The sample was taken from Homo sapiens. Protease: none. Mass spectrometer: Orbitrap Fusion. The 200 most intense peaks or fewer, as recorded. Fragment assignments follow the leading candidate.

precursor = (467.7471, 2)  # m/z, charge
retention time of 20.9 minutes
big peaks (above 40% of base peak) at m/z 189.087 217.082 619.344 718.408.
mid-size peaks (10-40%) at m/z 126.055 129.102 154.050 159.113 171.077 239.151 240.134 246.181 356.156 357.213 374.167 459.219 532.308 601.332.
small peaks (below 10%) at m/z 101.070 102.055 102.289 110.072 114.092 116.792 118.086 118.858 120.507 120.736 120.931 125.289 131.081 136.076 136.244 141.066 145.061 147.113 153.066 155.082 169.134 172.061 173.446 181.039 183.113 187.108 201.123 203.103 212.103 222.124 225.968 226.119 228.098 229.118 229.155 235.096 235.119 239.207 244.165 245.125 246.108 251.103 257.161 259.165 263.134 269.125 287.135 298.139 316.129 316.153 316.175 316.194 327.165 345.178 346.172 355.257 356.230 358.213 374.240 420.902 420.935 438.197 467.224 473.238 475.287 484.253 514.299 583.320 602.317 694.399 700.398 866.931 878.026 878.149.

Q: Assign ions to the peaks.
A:
ion	m/z
y1	118.086
y2	246.181
y3	374.240
y4	475.287
y5	532.308
y6	619.344
y7	718.408
b2	217.082
b3	316.153
y2-NH3	229.155
y3-H2O	356.230
y3-NH3	357.213
y5-H2O	514.299
y6-H2O	601.332
y6-NH3	602.317
y7-H2O	700.398
b3-H2O	298.139
a2	189.087
internal SG	145.061
internal VS-CO	159.113
internal VS	187.108
internal EV-CO	201.123
internal SGT-H2O	228.098
internal EV	229.118
internal SGT	246.108
internal QK	257.161
internal GTQ-H2O	269.125
internal GTQ	287.135
internal VSGT	345.178
internal SGTQ	374.167
imm Q	101.070
imm E	102.055
y3-NH3 iso1	358.213

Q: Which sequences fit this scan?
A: SEVSGTQKV
Match confidence: firm, 99%

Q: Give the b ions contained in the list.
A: b2 and b3.

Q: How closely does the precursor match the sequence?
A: The mass error is +3.1 ppm, as the calculated m/z is 467.7456.

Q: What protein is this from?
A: Trinucleotide repeat-containing gene 6A protein (TNRC6A, Q8NDV7), residues 429 to 437.

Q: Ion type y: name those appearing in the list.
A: y1, y2, y3, y4, y5, y6 and y7.